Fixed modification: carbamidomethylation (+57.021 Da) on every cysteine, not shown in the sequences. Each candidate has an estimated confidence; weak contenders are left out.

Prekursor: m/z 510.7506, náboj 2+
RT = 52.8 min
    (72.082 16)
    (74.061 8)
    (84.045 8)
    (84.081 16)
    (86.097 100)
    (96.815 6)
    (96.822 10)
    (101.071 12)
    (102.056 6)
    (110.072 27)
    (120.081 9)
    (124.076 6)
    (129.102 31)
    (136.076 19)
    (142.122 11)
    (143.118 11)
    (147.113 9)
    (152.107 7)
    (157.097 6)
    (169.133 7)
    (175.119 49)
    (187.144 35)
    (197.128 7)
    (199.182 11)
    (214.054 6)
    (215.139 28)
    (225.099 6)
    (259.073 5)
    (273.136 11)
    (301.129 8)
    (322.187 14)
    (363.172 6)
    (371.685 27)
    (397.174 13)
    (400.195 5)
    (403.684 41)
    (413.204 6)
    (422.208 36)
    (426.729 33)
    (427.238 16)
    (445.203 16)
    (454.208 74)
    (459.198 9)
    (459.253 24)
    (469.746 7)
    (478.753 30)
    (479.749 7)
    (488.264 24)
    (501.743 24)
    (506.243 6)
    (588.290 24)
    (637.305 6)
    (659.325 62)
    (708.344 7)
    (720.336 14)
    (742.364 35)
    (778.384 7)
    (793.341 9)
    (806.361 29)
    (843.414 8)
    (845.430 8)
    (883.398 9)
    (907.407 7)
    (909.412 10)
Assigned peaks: 175.12 -> y1+ +R, 322.19 -> y2+ +F, 588.29 -> y4+ +EH, 659.33 -> y5+ +A, 806.36 -> y6+ +M(+15.99), 403.68 -> y6++, 907.41 -> y7+ +T, 454.21 -> y7++, 215.14 -> b2+ +LT, 742.36 -> y6-CH4SO+, 371.69 -> y6-CH4SO++, 843.41 -> y7-CH4SO+, 422.21 -> y7-CH4SO++, 445.20 -> y7-H2O++, 197.13 -> b2-H2O+, 187.14 -> a2+, 478.75 -> precursor-CH4SO++, 501.74 -> precursor-H2O++, 74.06 -> imm(T), 84.05 -> imm(E-H2O), 86.10 -> imm(L/I), 102.06 -> imm(E), 110.07 -> imm(H), 120.08 -> imm(F)
Candidate: LTM(+15.99)AEHFR
Confidence in the match: secure, 99%
Elemental formula: C44H69N13O13S | Calculated mass: 1019.4859 Da | Mass error: +0.8 ppm | Observed mass: 1019.487 Da | Termini: one end was not made by the enzyme

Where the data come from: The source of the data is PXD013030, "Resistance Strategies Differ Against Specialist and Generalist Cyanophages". The sample: organism: Synechococcus; treatment: uninfected. The proteins were cleaved with trypsin. The instrument was Q Exactive, and the fragmentation method was HCD.